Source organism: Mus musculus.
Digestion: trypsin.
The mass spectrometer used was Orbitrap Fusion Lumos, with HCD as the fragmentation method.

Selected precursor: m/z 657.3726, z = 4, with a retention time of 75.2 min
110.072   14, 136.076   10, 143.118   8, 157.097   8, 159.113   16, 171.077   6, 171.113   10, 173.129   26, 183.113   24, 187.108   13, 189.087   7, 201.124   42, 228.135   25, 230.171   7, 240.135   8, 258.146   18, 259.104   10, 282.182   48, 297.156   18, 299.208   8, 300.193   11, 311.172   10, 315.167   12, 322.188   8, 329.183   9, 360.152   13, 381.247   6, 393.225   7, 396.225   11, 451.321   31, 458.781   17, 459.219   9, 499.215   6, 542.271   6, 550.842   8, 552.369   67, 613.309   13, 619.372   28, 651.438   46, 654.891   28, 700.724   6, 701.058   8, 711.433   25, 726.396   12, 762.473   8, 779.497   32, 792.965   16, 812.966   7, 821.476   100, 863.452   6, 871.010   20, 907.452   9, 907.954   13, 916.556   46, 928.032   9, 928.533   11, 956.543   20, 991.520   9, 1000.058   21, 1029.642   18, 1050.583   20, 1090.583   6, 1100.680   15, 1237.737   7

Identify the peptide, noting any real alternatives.
ISVAGVTSGNVGYLAHAIHQVTK[TMTpro]
Estimated confidence: very strong
Next best: none

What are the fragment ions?
y(1) (451.321), y(2) (552.369), y(3) (651.438), y(4) (779.497), y(5) (916.556), y(5)++ (458.781), y(6) (1029.642), y(7) (1100.680), y(7)++ (550.842), y(8) (1237.737), y(8)++ (619.372), y(9)++ (654.891), y(10)++ (711.433), y(11)++ (792.965), y(12)++ (821.476), y(13)++ (871.010), y(14)++ (928.032), y(15)++ (956.543), y(16)++ (1000.058), y(17)++ (1050.583), y(17)+++ (700.724), b(2) (201.124), b(3) (300.193), y(4)-NH3 (762.473), y(4)-H2O++ (381.247), y(12)-NH3++ (812.966), b(2)-H2O (183.113), b(3)-H2O (282.182), a(2) (173.129), internal-VA-CO (143.118), internal-GV (157.097), internal-SV-CO (159.113), internal-TS-H2O (171.077), internal-VA (171.113), internal-SV (187.108), internal-TS (189.087), internal-QV (228.135), internal-SVA-H2O (240.135), internal-SVA (258.146), internal-SGN (259.104), internal-QVT-H2O (311.172), internal-SVAG (315.167), internal-LAH (322.188), internal-QVT (329.183), internal-TSGN (360.152), internal-LAHA (393.225), imm(H) (110.072), imm(Y) (136.076), y(17)+++ iso1 (701.058), y(14)++ iso1 (928.533)

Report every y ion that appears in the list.
y1, y2, y3, y4, y5, y6, y7, y8, y9, y10, y11, y12, y13, y14, y15, y16 and y17.

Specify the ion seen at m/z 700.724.
The peak at m/z 700.724 is y(17)+++: the last 17 residues (TSGNVGYLAHAIHQVTK), charge 3+.